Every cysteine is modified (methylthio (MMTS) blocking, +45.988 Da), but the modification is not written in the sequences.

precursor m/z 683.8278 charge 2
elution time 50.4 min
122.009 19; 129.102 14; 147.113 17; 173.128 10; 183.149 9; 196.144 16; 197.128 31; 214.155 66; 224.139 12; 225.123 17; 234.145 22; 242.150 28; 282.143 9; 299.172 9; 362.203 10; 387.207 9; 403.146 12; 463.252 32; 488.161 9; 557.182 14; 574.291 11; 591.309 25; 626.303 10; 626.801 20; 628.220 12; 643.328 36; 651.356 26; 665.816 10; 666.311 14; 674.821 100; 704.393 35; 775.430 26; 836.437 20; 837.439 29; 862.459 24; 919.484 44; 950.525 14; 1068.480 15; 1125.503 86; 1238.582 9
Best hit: QLGCGSALQTQSK
How sure: very high, 99%
PTMs: only the fixed ones | Molecular formula: C54H95N17O20S2 | Calculated mass: 1365.6381 Da | Precursor mass error: +2.2 ppm | Matched intensity: 65% | Bonds covered: 12 of 12 | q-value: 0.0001 | Organism: Rattus norvegicus | Residues the ladder does not order: none
Peak assignments:
| m/z | ion |
|---|---|
| 129.102 | y1-H2O |
| 147.113 | y1 |
| 214.155 | a2 |
| 224.139 | b2-H2O |
| 225.123 | b2-NH3 |
| 234.145 | y2 |
| 242.150 | b2 |
| 282.143 | b3-NH3 |
| 299.172 | b3 |
| 362.203 | y3 |
| 463.252 | y4 |
| 488.161 | b5-NH3 |
| 591.309 | y5 |
| 674.821 | precursor-H2O(2+) |
| 704.393 | y6 |
| 775.430 | y7 |
| 862.459 | y8 |
| 919.484 | y9 |
| 1068.480 | y10 |
| 1125.503 | y11 |
| 1238.582 | y12 |

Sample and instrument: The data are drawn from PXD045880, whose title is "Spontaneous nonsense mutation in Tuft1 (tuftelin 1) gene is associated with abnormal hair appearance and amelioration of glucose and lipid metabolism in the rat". The sample under study is from Rattus norvegicus. Experimental condition: strain: BXH6 recombinant inbred; material: liver; genotype: Tuft1 nonsense mutant. Proteolysis was carried out with trypsin. Fragmentation: HCD; instrument: Orbitrap Exploris 480.